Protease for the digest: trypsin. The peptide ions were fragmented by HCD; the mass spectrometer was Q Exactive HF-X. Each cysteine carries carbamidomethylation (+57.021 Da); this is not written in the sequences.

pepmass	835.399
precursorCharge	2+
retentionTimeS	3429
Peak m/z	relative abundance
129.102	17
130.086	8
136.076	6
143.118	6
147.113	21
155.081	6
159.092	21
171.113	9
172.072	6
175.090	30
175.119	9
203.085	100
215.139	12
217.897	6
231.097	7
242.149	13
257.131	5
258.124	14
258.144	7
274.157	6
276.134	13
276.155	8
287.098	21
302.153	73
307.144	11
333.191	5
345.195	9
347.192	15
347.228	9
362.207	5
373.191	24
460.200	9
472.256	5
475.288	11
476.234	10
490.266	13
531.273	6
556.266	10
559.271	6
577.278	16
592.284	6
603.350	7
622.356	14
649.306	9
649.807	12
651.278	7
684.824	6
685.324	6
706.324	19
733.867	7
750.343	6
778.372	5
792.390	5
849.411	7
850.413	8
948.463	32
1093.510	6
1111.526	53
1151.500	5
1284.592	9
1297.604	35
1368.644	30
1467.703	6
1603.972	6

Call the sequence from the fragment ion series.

With m/z 835.399 and charge 2+, the precursor has a neutral mass of 1668.783 Da.

y series | from C-terminus | start H2O + H+ (19.018):
y1 147.113: +128.095 = K
y2 276.155: +129.042 = E
y3 347.192: +71.037 = A
y4 476.234: +129.042 = E
y5 577.278: +101.044 = T
y6 706.324: +129.046 = E
y? 948.463: +242.139 = a gap consistent with E + L/I, or K + N
y? 1111.526: +163.063 = Y
y? 1297.604: +186.078 = W
y? 1368.644: +71.040 = A
y? 1467.703: +99.059 = V
Mass difference, last y ion to MH+: 202.09 = a gap consistent with A + M, or T + T

In the b series, reading runs from the N-terminus and begins at a proton (1.007):
b2 203.085: +202.078 = a gap consistent with A + M, or D + S, or T + T
b3 302.153: +99.068 = V
b4 373.191: +71.038 = A
b5 559.271: +186.080 = W
b? 1093.510: +534.239 = an unread stretch

So far the sequence reads [202.078 Da]VAWY[242.139 Da]ETEAEK, with masses in place of the unread parts.

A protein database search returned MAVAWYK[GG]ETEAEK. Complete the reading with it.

202.078 = MA (calculated 202.078)
242.139 = K[GG] (calculated 242.138)
The whole peptide comes to 1668.782 Da, against 1668.783 measured.

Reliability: 99%
Peaks accounted for:
ion	m/z
y1	147.11
y2	276.16
y3	347.19
y4	476.23
y5	577.28
y6	706.32
y7	948.46
y8	1111.53
y8++	556.27
y9	1297.60
y9++	649.31
y10	1368.64
y10++	684.82
y11	1467.70
b2	203.09
b3	302.15
b4	373.19
b5	559.27
b8	1093.51
y1-H2O	129.10
y1-NH3	130.09
y2-H2O	258.14
a2	175.09
a3	274.16
a4	345.20
a5	531.27
internal AV-CO	143.12
internal AV	171.11
internal ET	231.10
internal AVA	242.15
internal AW	258.12
internal WYK[GG]	592.28
immonium Y	136.08
immonium W	159.09
y9++ isotope	649.81
y10++ isotope	685.32